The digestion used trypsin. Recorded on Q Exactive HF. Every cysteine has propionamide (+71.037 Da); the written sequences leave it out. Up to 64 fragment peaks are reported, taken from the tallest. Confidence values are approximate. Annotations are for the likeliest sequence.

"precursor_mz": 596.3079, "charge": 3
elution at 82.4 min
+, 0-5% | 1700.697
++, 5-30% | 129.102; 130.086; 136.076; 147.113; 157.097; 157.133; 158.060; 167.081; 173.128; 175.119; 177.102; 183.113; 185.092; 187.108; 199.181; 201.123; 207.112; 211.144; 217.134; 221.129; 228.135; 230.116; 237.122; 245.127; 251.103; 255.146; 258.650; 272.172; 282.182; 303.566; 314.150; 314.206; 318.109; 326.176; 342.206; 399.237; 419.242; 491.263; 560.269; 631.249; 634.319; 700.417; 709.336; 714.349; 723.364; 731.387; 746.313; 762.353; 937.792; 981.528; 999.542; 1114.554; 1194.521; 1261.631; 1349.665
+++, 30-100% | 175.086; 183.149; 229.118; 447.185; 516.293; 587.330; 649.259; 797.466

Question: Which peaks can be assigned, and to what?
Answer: 175.119 (y1); 272.172 (y2); 419.242 (y3); 516.293 (y4); 258.650 (y4++); 587.330 (y5); 700.417 (y6); 797.466 (y7); 399.237 (y7++); 999.542 (y8); 1261.631 (y10); 723.364 (y12++); 229.118 (b2); 342.206 (b3); 255.146 (y2-NH3); 201.123 (a2); 314.206 (a3); 157.097 (PS-CO internal); 167.081 (PS-H2O internal); 183.149 (IP-CO internal); 185.092 (PS internal); 211.144 (IP internal); 217.134 (PF-CO internal); 245.127 (PF internal); 282.182 (PIA internal); 318.109 (DW(+15.99) internal); 447.185 (PSFD internal); 649.259 (PSFDW(+15.99) internal); 746.313 (PSFDW(+15.99)P internal)

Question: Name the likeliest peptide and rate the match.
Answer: IDIPSFDW(+15.99)PIAPFPR (90%)